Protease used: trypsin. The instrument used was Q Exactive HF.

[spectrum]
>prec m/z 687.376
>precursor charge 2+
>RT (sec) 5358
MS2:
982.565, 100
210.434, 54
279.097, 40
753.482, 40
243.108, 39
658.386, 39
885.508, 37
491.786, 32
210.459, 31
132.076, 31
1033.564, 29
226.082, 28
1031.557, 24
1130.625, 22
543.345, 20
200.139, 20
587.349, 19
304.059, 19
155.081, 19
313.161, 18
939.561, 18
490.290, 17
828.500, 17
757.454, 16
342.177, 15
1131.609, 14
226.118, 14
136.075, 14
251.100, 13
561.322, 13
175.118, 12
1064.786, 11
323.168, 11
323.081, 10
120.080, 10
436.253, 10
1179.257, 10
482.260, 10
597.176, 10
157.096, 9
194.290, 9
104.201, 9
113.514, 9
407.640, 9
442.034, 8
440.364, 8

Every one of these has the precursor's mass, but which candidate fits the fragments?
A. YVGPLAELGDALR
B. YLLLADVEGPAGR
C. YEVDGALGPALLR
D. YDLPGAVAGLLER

Answer: D
Tally of matched b and y ions: 1 for A, 1 for B, 3 for C and 8 for D.

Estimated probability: 99%
Fragment assignments:
175.118: y1
587.349: y5
658.386: y6
757.454: y7
885.508: y9
982.565: y10
491.786: y10^2+
279.097: b2
251.100: a2
226.118: int PGA
136.075: imm(Y)